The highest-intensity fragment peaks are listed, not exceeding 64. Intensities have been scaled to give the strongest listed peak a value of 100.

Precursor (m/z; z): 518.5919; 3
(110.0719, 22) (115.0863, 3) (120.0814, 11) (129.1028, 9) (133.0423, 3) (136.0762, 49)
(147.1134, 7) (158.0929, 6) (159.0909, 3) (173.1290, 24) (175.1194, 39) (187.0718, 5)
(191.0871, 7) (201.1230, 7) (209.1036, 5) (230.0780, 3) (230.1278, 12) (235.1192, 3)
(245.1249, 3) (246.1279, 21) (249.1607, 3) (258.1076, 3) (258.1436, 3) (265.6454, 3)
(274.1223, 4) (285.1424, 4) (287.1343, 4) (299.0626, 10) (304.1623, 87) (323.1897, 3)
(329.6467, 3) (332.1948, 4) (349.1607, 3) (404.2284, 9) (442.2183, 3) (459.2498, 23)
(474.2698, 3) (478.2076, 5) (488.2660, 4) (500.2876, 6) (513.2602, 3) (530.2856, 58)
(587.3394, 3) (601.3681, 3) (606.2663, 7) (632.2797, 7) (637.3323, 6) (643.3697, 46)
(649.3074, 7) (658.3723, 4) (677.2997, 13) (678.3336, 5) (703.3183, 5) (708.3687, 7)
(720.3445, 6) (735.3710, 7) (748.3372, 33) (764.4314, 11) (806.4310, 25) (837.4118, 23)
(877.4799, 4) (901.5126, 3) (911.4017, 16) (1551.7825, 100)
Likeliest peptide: GGPHEQAAYLAHFR (prob. 0.99)
PTMs: none | Elemental formula: C70H100N22O19 | Monoisotopic mass: 1552.7535 Da | Precursor mass error: +0.2 ppm | Intensity explained: 49% | Cleavages seen: 9 of 13 | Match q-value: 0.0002 | From protein: Proline iminopeptidase (pip, A0ABY3Z9L5) | Protein positions: 103-116 | Species: Streptomyces rimosus | Neutral mass: 1552.754 Da | Order not fixed by the main ion series: G1-H4, H12-F13
Matched peaks: 110.0719 (imm(H)) | 120.0814 (imm(F)) | 136.0762 (imm(Y)) | 158.0929 (y1-NH3) | 175.1194 (y1) | 209.1036 (internal-AH) | 230.1278 (y3++) | 235.1192 (internal-PH) | 258.1076 (internal-EQ) | 265.6454 (y4++) | 349.1607 (b4) | 442.2183 (y3-NH3) | 459.2498 (y3) | 478.2076 (b5) | 513.2602 (y4-NH3) | 530.2856 (y4) | 606.2663 (b6) | 643.3697 (y5) | 649.3074 (a7) | 677.2997 (b7) | 720.3445 (a8) | 748.3372 (b8) | 806.4310 (y6) | 877.4799 (y7) | 911.4017 (b9)

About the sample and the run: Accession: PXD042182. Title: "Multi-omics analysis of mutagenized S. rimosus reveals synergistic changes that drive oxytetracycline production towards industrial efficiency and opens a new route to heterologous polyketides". Taxon: Streptomyces rimosus subsp. rimosus. Protein digestion was performed with trypsin. The experiment used Q Exactive HF as its mass spectrometer. Fragments with a clear isotope pattern were recalculated as singly charged ions.